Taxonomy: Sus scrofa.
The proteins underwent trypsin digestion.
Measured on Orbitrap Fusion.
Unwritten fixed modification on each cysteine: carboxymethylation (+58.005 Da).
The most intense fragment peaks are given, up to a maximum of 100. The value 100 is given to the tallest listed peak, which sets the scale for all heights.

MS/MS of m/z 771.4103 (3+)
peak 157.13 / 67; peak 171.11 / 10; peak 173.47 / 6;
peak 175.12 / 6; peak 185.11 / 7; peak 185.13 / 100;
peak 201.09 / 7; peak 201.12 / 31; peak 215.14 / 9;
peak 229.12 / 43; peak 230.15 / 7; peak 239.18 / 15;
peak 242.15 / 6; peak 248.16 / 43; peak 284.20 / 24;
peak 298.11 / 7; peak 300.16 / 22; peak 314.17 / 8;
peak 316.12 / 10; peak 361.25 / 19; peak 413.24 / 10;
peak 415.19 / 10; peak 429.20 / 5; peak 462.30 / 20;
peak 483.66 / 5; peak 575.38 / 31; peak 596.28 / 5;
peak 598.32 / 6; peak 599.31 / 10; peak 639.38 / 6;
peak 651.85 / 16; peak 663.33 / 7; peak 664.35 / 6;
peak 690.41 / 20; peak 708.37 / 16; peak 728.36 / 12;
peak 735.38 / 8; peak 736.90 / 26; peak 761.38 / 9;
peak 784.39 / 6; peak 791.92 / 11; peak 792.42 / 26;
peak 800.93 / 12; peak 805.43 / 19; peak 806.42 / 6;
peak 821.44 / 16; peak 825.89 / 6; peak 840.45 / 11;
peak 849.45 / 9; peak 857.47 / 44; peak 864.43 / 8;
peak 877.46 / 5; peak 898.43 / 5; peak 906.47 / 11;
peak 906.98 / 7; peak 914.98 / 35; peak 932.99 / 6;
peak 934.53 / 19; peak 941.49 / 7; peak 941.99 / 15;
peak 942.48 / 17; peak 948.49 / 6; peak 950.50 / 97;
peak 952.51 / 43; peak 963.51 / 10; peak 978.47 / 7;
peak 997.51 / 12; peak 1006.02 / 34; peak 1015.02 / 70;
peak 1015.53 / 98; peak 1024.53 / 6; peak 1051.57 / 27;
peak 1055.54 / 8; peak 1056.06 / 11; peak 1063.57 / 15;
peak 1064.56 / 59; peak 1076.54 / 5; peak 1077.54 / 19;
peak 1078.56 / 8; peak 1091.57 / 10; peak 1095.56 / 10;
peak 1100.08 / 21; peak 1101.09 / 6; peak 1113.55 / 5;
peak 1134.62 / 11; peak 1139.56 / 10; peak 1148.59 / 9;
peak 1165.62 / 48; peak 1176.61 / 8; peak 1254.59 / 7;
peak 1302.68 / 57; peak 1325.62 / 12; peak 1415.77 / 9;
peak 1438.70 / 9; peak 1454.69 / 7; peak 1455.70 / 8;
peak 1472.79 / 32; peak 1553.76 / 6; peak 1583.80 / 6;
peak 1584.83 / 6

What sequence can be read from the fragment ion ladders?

Precursor neutral mass is 2311.209 Da (m/z 771.4103, charge state 3+).

Take water plus a proton (19.018) as the start and read the y series from the C-terminus:
y2 248.16: +229.14 = possibly K + T
y3 361.25: +113.09 = L/I
y4 462.30: +101.05 = T
y5 575.38: +113.08 = L/I
y6 690.41: +115.03 = D
y7 805.43: +115.02 = D
y8 952.51: +147.08 = F
y9 1051.57: +99.06 = V
y10 1165.62: +114.05 = N
y11 1302.68: +137.06 = H
y12 1415.77: +113.09 = L/I
y13 1472.79: +57.02 = G
Subtracting the last y ion from MH+: 839.43 = residues left unassigned

b ladder, read from the N-terminal end, beginning with a proton (1.007):
b2 185.13: +184.12 = possibly A + L/I
b3 284.20: +99.07 = V
b4 413.24: +129.04 = E
b? 599.31: +186.07 = possibly W, or A + D, or E + G
b? 840.45: +241.14 = possibly L/I + Q

Combined: [184.12 Da]VE[186.07 Da][241.14 Da]GLHNVFDDLTL[229.14 Da]. These steps give only the mass of each gap. Mass does not tell L from I, so L stands for either.

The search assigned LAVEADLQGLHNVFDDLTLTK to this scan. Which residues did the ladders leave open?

- LA: calculated 184.121, observed 184.12
- AD: calculated 186.064, observed 186.07
- LQ: calculated 241.143, observed 241.14
- TK: calculated 229.143, observed 229.14
Calculated mass 2311.206 Da; observed 2311.209 Da.

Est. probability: 0.99
Assignments:
| m/z | ion |
|---|---|
| 157.13 | a2 |
| 171.11 | AV internal |
| 185.13 | b2 |
| 201.09 | EA internal |
| 201.12 | VE-CO internal |
| 215.14 | LT internal |
| 229.12 | VE internal |
| 230.15 | y2-H2O |
| 242.15 | LQ internal |
| 248.16 | y2 |
| 284.20 | b3 |
| 298.11 | EAD-H2O internal |
| 300.16 | AVE internal |
| 316.12 | EAD internal |
| 361.25 | y3 |
| 413.24 | b4 |
| 415.19 | VEAD internal |
| 429.20 | EADL internal |
| 462.30 | y4 |
| 575.38 | y5 |
| 599.31 | b6 |
| 651.85 | y11²⁺ |
| 690.41 | y6 |
| 736.90 | y13²⁺ |
| 791.92 | y14-H2O²⁺ |
| 792.42 | y14-NH3²⁺ |
| 800.93 | y14²⁺ |
| 805.43 | y7 |
| 840.45 | b8 |
| 857.47 | y15²⁺ |
| 906.47 | y16-NH3²⁺ |
| 914.98 | y16²⁺ |
| 941.49 | y17-H2O²⁺ |
| 941.99 | y17-NH3²⁺ |
| 950.50 | y17²⁺ |
| 952.51 | y8 |
| 1006.02 | y18-H2O²⁺ |
| 1015.02 | y18²⁺ |
| 1015.53 | y18²⁺ 13C |
| 1024.53 | b19-NH3²⁺ |
| 1051.57 | y9 |
| 1064.56 | y19²⁺ |
| 1091.57 | y20-NH3²⁺ |
| 1100.08 | y20²⁺ |
| 1148.59 | y10-NH3 |
| 1165.62 | y10 |
| 1302.68 | y11 |
| 1415.77 | y12 |
| 1472.79 | y13 |